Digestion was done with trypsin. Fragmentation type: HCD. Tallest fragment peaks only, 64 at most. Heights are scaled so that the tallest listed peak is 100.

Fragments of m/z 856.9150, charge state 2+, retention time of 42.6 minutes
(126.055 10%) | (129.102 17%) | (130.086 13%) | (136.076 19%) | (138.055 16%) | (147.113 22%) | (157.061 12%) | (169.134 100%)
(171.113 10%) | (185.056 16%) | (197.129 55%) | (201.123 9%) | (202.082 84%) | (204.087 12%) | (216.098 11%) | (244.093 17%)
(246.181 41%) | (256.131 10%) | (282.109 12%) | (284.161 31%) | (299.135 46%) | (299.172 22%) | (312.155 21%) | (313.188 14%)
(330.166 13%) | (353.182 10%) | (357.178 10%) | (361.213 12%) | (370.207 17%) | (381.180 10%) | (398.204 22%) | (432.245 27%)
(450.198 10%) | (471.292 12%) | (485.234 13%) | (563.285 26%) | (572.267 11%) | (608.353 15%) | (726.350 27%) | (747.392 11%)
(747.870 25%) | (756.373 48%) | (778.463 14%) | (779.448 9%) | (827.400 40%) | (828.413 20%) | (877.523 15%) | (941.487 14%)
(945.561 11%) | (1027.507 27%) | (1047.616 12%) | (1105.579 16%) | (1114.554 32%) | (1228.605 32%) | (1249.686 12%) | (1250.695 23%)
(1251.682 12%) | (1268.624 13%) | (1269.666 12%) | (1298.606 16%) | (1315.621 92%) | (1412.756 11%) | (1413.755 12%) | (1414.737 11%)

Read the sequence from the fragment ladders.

Since the precursor at m/z 856.9150 has charge 2+, its neutral mass is 1711.815 Da.

The y-ion series, read from the C-terminus, with a start of 19.018 (water plus a proton):
y1 147.113: +128.095 = K
y2 246.181: +99.068 = V
y3 361.213: +115.032 = D
y4 432.245: +71.032 = A
y5 563.285: +131.040 = M
y6 726.350: +163.065 = Y
y7 827.400: +101.050 = T
y9 1027.507: +200.107 = a gap that fits L/I + S, or T + V (order open)
y10 1114.554: +87.047 = S
y11 1228.605: +114.051 = N
y12 1315.621: +87.016 = S
The last y ion falls 397.20 short of MH+, which corresponds to a gap, left open

In the b series, reading runs from the N-terminus and begins at a proton (1.007):
b2 202.082: +201.075 = a gap that fits N + S (order open)
b3 299.135: +97.053 = P
b4 398.204: +99.069 = V
b5 485.234: +87.030 = S

The steps fix (201.075 Da)PVSNS(200.107 Da)TYMADVK, where a mass stands for residues that they leave open.

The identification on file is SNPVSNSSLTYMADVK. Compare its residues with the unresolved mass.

SN accounts for the 201.075 gap (calc. 201.075).
SL accounts for the 200.107 gap (calc. 200.116).
Peptide mass: 1711.809 Da (calculated).

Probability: 99%
Ions assigned:
169.134	internal PV-CO
1315.621	y12
202.082	b2
197.129	internal PV
756.373	y14 2+
299.135	b3
246.181	y2
827.400	y7
1228.605	y11
1114.554	y10
284.161	internal PVS
726.350	y6
432.245	y4
1027.507	y9
563.285	y5
747.870	y14-NH3 2+
398.204	b4
147.113	y1
136.076	imm. Y
370.207	a4
129.102	y1-H2O
185.056	b2-NH3
1298.606	y12-NH3
485.234	b5
130.086	y1-NH3
361.213	y3
282.109	b3-NH3
572.267	internal PVSNSS
381.180	b4-NH3
201.123	internal SL
Another precursor seems to contribute: LGQYSDGIVGIHGPGIK (2+), giving b2 171.113, b3 299.172, y5 471.292, y6 608.353, y8 778.463, y9 877.523, y13 1249.686, y14 1412.756